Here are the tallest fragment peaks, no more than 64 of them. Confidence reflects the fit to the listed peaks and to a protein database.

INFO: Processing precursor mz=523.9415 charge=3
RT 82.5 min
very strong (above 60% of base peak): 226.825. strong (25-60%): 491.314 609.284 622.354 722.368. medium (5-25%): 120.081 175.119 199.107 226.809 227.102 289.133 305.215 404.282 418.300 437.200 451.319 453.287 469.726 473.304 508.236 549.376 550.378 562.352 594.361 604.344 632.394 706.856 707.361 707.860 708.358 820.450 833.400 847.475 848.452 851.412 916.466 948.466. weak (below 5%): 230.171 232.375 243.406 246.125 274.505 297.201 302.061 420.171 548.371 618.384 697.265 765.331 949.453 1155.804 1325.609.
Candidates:
- (tmtpro)-VSMPEITAMMR: 99%
Modified residues: a TMTpro tag on the N-terminus | Elemental formula: C60[13C]7H117N15[15N]2O19S3 | Monoisotopic mass: 1568.8049 Da | Mass error: -1.4 ppm | Intensity explained: 54% | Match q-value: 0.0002 | Precursor neutral mass: 1568.803 Da | Residues the ladder does not order: none
Ion assignments: 175.119: y1, 437.200: y3, 508.236: y4, 609.284: y5, 722.368: y6, 851.412: y7, 948.466: y8, 404.282: b1, 491.314: b2, 622.354: b3, 848.452: b5, 289.133: y2-NH3, 420.171: y3-NH3, 833.400: y7-H2O, 473.304: b2-H2O, 604.344: b3-H2O, 594.361: a3, 820.450: a5, 199.107: internal-PE-CO, 227.102: internal-PE, 305.215: whole tag

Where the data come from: Peptides were produced with trypsin as the protease. The measurements were made on Orbitrap Fusion Lumos.